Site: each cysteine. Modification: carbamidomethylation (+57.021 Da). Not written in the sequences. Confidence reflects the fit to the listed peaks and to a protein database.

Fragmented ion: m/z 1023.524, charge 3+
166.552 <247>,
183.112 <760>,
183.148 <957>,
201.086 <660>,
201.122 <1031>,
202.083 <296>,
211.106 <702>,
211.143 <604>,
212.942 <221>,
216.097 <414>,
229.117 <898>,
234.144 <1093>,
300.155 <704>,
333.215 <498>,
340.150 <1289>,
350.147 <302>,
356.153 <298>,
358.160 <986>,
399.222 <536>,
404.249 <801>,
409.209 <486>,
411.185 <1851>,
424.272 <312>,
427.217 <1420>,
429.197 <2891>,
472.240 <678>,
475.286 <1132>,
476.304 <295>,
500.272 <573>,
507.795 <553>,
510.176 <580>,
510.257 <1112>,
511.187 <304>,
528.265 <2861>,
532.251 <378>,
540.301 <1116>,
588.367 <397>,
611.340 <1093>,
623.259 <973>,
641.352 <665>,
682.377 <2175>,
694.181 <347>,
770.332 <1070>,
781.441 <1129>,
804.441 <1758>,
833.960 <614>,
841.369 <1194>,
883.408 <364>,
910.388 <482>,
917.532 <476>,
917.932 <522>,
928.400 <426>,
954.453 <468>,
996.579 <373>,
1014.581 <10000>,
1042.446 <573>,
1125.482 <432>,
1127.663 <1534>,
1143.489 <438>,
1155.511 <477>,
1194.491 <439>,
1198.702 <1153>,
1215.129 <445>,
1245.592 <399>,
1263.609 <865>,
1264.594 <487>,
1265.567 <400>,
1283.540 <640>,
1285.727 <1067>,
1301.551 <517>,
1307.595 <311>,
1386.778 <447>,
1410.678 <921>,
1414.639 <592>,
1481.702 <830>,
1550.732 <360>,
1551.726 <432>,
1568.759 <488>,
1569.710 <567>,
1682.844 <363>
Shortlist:
  EVEAVIPDHCIFASNTSALPISEIAAVSK [confident, 99%]
Chemical formula: C135H218N34O45S
Protein: Trifunctional enzyme subunit alpha, mitochondrial (HADHA, P40939)
Position in protein: 461-489
Organism: Homo sapiens
Stretches of unproven order: E1-V2, P7-I11, S22-E23, S28-K29
Interpreted peaks: {"internal IP-CO": 183.15, "internal EA": 201.09, "a2": 201.12, "internal SN": 202.08, "b2-H2O": 211.11, "internal IP": 211.14, "internal NT": 216.10, "b2": 229.12, "y2": 234.14, "internal VEA": 300.16, "y3": 333.22, "b3-H2O": 340.15, "internal PDH": 350.15, "b3": 358.16, "internal VEAV": 399.22, "y4": 404.25, "b4-H2O": 411.19, "internal PISE": 427.22, "b4": 429.20, "y5": 475.29, "a5": 500.27, "y10^2+": 507.80, "internal PDHC": 510.18, "b5-H2O": 510.26, "b5": 528.27, "internal PISEI": 540.30, "y6": 588.37, "internal PISEIA": 611.34, "internal PDHCI": 623.26, "b6": 641.35, "internal PDHCIF": 770.33, "y8": 804.44, "b16-H2O^2+": 883.41, "y9": 917.53, "y10-H2O": 996.58, "y10": 1014.58, "y11": 1127.66, "y12": 1198.70, "b11-H2O": 1245.59, "b11": 1263.61, "y13": 1285.73, "y14": 1386.78, "b12": 1410.68, "b13": 1481.70, "b14-H2O": 1550.73, "b14-H2O M+1": 1551.73, "b14": 1568.76}

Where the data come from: Species of origin: Homo sapiens. Conditions of this sample: material: retinal pigment epithelium, organelle-enriched fraction; clinical group: no AMD (Minnesota Grading System stage 1). The digestion used trypsin. The instrument used was Orbitrap Fusion Lumos.